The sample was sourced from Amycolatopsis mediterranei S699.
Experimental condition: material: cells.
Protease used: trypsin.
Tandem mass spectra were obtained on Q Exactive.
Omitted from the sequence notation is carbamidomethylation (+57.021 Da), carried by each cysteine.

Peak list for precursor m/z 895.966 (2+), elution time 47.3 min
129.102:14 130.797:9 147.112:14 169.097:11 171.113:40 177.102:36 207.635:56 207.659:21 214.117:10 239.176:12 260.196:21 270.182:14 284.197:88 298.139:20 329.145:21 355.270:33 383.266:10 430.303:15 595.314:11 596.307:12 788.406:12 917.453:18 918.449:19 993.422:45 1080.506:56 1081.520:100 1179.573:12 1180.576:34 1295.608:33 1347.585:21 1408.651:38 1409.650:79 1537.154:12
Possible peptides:
1) IGLVNDVYEDQDAVLK	99%
PTMs: none; Molecular formula: C79H127N19O28; Matched intensity: 46%; Bond coverage: 10 of 15; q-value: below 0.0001; Residues the ladder does not order: I1-G2, N5-D6, D10-D12, A13-V14
Assigned peaks:
b3+ 284.20
y9+ 1080.51
b2+ 171.11
y12+ 1408.65
a4+ 355.27
int VND 329.15
y2+ 260.20
y8+ isotope 918.45
y8+ 917.45
y4+ 430.30
int GLV 270.18
y1-H2O+ 129.10
y1+ 147.11
y10+ 1179.57
y7+ 788.41
b6-NH3+ 595.31
b4+ 383.27